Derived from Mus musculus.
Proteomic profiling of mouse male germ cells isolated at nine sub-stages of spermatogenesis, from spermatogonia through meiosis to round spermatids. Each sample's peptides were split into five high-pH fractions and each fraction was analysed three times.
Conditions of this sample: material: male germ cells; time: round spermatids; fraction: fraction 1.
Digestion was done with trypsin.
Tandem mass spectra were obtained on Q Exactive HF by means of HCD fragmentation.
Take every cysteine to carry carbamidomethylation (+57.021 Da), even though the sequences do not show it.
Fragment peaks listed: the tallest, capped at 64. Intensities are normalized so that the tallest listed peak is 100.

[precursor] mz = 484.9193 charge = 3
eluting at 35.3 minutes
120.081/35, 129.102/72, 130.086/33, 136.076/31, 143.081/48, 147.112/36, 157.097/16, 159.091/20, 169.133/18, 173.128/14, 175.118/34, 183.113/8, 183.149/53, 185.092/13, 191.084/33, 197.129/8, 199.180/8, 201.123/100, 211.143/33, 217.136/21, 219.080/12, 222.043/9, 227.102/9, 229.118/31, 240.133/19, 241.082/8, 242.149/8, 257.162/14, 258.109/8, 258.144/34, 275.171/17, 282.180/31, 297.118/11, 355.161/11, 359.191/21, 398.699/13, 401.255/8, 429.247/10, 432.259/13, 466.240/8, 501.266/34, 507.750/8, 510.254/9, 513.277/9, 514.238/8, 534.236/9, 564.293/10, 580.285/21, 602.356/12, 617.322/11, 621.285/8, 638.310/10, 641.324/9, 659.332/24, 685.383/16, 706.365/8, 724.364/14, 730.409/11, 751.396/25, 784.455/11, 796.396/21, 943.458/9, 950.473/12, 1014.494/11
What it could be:
1) VEPLAFHGTPEQK: confident, 99%
Elemental formula: C66H101N17O20 | Intensity explained: 45% | Bonds covered: 9 of 12 | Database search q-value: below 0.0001 | From protein: Beta-hexosaminidase subunit alpha (Hexa, P29416) | Residues the ladder does not order: V1-E2, G8-T9, P10-E11
Fragment assignments:
  147.112 y1+ +K
  275.171 y2+ +Q
  501.266 y4+ +PE
  659.332 y6+ +GT
  796.396 y7+ +H
  398.699 y7++
  943.458 y8+ +F
  1014.494 y9+ +A
  507.750 y9++
  564.293 y10++ +L
  229.118 b2+ +VE
  129.102 y1-H2O+
  130.086 y1-NH3+
  257.162 y2-H2O+
  258.144 y2-NH3+
  641.324 y6-H2O+
  201.123 a2+
  282.180 internal-PLA
  355.161 internal-PEQ
  429.247 internal-PLAF
  120.081 immonium F